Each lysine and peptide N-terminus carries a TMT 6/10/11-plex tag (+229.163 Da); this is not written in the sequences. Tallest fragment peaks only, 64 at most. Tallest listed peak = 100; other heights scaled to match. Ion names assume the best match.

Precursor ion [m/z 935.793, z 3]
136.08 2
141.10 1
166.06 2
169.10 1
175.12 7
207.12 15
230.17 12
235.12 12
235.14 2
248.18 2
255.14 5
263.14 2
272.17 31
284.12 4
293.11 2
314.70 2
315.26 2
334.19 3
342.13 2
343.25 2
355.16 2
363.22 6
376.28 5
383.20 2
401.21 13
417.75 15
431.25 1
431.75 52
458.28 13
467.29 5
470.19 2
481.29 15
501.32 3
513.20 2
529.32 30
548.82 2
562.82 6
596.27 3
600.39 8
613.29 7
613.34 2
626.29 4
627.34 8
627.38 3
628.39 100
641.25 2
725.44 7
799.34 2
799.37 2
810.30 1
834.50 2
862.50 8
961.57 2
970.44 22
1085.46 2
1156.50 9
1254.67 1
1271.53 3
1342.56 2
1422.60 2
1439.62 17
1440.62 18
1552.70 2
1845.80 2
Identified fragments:
y1 +R 175.12
y2 +P 272.17
y3 +E 401.21
y5 +PD 613.29
y6 +W 799.37
y8 +GN 970.44
y9 +D 1085.46
y10 +A 1156.50
y11 +D 1271.53
y12 +A 1342.56
y13 +P 1439.62
y14 +I 1552.70
b1 +I 343.25
b2 +D 458.28
b3 +A 529.32
b4 +V 628.39
b5 +P 725.44
b6 +H 862.50
b6²⁺ 431.75
b7 +V 961.57
b7²⁺ 481.29
b8²⁺ +Y 562.82
b9²⁺ +E 627.34
y2-NH3 255.14
y3-H2O 383.20
y5-NH3 596.27
a1 315.26
a3 501.32
a4 600.39
a6 834.50
internal PA-CO 141.10
internal PA 169.10
internal PH-CO 207.12
internal PH 235.12
internal VY-CO 235.14
internal VY 263.14
internal PAD 284.12
internal YE 293.11
internal VPH 334.19
internal PDE 342.13
internal PADA 355.16
internal PADAD 470.19
internal PHVYE 626.29
Y immonium 136.08
cleaved tag 230.17
y13 M+1 1440.62
Match: IDAVPHVYEIPADADGNWPDEPR (0.99)
Modified residues: only the fixed ones
Chemical formula: C123[13C]4H186N31[15N]O40
Calculated mass: 2804.3609 Da
Share of listed intensity explained: 90%
Protein: Maltase A3 (Mal-A3, P07192)
Measured neutral mass: 2804.357 Da

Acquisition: The origin of the sample is Drosophila melanogaster. The sample: run type: fraction series; strain: w1118; material: thorax (skeletal muscle), male; mixed conditions: age 1 week and 8 weeks; fraction: 9. Proteins were cut into peptides with trypsin. Instrument = Orbitrap Fusion; fragmentation = HCD.